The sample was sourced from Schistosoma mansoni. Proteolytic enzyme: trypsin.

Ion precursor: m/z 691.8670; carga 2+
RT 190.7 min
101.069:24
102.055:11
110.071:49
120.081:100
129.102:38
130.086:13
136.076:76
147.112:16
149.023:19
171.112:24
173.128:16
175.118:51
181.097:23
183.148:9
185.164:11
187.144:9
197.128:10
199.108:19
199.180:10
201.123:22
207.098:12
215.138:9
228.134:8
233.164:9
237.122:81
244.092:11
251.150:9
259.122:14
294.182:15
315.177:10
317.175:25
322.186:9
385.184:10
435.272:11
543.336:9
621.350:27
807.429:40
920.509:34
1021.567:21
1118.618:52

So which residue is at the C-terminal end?
Arginine, symbol R.

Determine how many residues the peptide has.
Peptide length = 10 residues.

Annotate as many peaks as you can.
120.081: imm. F | 237.122: a2 | 136.076: imm. Y | 1118.618: y8 | 175.118: y1 | 807.429: y5 | 920.509: y6 | 621.350: y4 | 171.112: internal PT-CO | 181.097: internal PT-H2O | 1021.567: y7 | 199.108: internal PT | 435.272: y3 | 197.128: internal TL-H2O | 215.138: internal TL | 322.186: y2 | 187.144: internal TL-CO

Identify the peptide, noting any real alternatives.
TYPTLWWLFR
Chance of being right: 99%

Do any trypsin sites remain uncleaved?
Zero missed sites.

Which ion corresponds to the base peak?
The ion at m/z 120.081 is imm. F, corresponding to the immonium ion of phenylalanine.

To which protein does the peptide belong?
Glucose-6-phosphate 1-dehydrogenase (A0A5K4F9P4), residues 44 to 53.

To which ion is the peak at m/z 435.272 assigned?
m/z 435.272: y3, the last 3 residues (LFR), charge 1+.